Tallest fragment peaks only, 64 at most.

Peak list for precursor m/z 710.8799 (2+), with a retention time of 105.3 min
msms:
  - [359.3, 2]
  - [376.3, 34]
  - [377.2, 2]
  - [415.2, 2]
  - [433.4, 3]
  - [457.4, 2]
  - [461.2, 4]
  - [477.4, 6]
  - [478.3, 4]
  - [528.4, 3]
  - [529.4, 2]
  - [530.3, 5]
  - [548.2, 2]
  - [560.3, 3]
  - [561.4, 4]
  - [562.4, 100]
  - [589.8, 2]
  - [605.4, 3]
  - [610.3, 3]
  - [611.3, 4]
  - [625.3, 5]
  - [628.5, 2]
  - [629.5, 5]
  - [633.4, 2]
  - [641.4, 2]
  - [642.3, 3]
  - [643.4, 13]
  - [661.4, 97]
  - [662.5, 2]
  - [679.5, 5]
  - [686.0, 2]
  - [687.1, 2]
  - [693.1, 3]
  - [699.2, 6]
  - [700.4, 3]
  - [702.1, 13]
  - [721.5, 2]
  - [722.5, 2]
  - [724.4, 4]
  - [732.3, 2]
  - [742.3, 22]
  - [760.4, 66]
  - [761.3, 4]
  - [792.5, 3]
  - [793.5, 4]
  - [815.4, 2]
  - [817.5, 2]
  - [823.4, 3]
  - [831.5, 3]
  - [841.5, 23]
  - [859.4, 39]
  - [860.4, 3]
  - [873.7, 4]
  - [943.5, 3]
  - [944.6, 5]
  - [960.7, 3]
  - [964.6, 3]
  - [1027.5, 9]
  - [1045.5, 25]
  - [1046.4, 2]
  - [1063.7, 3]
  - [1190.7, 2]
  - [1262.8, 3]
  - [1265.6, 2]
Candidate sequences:
  TEDDSLVVWK[TMT6plex] (high)
Modifications: a TMT 6/10/11-plex tag on K10 | Monoisotopic mass: 1419.7449 Da | Share of listed intensity explained: 78% | Cleavages seen: 6 of 9 | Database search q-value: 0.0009 | From protein: Serine/threonine-protein kinase Nek9 (NEK9, Q8TD19) | Location: 72-81 | Protein's organism: Homo sapiens | Observed mass: 1419.745 Da | Residues whose order the peaks leave open: T1-E2, L6-V7
Interpreted peaks:
359.3,y1-NH3
376.3,y1
377.2,y1 isotope
461.2,b4
548.2,b5
562.4,y2
643.4,b6-H2O or y3-H2O
661.4,y3
662.5,y3 isotope
702.1,precursor-H2O²⁺
742.3,b7-H2O
760.4,y4 or b7
841.5,b8-H2O
859.4,b8
860.4,b8 isotope
873.7,y5
960.7,y6
1027.5,b9-H2O
1045.5,b9
1046.4,b9 isotope
1190.7,y8

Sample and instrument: The analysed material came from Homo sapiens. Conditions of this sample: run type: fraction series; strain: Jurkat; material: cells; health: T-cell acute lymphoblastic leukemia cell line; time: 4 hours; tmt channels: vehicle (DMSO) x3, ALV1 1 µM, ALV2 1 µM; fraction: 24. The proteins had been digested by trypsin. Mass spectrometer Orbitrap Fusion Lumos, fragmentation CID. Fragment masses are of low resolution, good to about 0.5 m/z.